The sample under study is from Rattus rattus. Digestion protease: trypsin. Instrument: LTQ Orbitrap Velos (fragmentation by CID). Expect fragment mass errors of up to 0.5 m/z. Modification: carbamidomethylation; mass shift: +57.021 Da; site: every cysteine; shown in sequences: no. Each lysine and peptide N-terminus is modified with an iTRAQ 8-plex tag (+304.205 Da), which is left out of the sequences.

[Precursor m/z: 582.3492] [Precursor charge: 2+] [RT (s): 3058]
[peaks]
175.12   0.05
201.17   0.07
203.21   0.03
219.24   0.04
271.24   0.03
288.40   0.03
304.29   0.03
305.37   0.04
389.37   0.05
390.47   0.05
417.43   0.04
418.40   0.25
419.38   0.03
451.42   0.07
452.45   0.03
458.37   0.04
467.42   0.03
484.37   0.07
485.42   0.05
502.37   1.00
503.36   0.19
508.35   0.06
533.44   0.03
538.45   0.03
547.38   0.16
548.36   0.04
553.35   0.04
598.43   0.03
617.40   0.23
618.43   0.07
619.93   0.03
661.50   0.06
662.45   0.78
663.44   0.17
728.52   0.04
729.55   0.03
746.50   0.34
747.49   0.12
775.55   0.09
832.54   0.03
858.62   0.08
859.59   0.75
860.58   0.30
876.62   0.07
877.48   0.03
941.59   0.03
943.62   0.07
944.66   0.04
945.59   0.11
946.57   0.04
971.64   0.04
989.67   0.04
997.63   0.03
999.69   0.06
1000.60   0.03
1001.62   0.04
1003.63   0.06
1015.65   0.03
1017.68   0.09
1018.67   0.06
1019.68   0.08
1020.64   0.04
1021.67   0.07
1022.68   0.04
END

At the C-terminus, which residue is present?
Residue: arginine (R).

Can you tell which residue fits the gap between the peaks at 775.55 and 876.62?
The gap is 101.07, which matches threonine (T), residue mass 101.05.

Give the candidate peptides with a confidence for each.
LEDLTLR - very high, 99%

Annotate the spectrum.
mz,ion
175.12,y(1)
271.24,y(2)-NH3
288.40,y(2)
389.37,y(3)
390.47,a(1)
418.40,b(1)
419.38,b(1)+i
484.37,y(4)-H2O
502.37,y(4)
503.36,y(4)+i
547.38,b(2)
548.36,b(2)+i
617.40,y(5)
618.43,y(5)+i
662.45,b(3)
663.44,b(3)+i
728.52,y(6)-H2O
746.50,y(6)
747.49,y(6)+i
775.55,b(4)
858.62,b(5)-H2O
876.62,b(5)
877.48,b(5)+i
971.64,b(6)-H2O
989.67,b(6)

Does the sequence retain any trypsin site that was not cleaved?
No, none.

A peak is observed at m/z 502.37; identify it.
Identity of m/z 502.37: y(4) - the last 4 residues (LTLR), charge 1+.

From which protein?
Hypoxia up-regulated protein 1 (Hyou1, Q63617, Rattus norvegicus), residues 723 to 729.